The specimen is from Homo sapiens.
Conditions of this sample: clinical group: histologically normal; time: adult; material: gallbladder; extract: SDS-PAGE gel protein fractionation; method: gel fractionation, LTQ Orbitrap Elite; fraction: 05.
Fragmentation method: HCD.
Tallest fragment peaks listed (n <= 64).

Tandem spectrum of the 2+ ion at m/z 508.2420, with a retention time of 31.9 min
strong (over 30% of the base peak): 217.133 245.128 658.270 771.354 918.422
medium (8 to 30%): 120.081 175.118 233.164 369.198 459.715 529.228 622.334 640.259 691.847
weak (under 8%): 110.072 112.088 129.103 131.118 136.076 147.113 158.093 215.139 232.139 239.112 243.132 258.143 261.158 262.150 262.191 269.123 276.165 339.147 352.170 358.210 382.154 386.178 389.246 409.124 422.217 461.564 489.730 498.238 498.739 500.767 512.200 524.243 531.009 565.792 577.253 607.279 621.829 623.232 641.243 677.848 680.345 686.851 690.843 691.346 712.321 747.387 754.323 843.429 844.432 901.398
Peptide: PFIEC(cam)HGR (confidence 90%); alternatively PFLEC(cam)HGR (confidence 5%)
Leucine and isoleucine cannot be told apart here.
Mods: carbamidomethylation on C5
Molecular formula: C44H66N14O12S
Monoisotopic mass: 1014.4705 Da
Precursor error: -1.1 ppm
Residues the ladder does not order: none
Assigned peaks, assuming the first: [(110.072, "imm(H)"), (112.088, "imm(R-NH3)"), (120.081, "imm(F)"), (158.093, "y1-NH3"), (175.118, "y1"), (215.139, "int IE-CO"), (217.133, "a2"), (232.139, "y2"), (233.164, "int FI-CO"), (243.132, "int IE"), (245.128, "b2"), (261.158, "int FI"), (352.170, "y3-NH3"), (358.210, "b3"), (369.198, "y3"), (386.178, "y6 2+"), (459.715, "y7 2+"), (512.200, "y4-NH3"), (529.228, "y4"), (640.259, "y5-H2O"), (641.243, "y5-NH3"), (658.270, "y5"), (754.323, "y6-NH3"), (771.354, "y6"), (901.398, "y7-NH3"), (918.422, "y7")]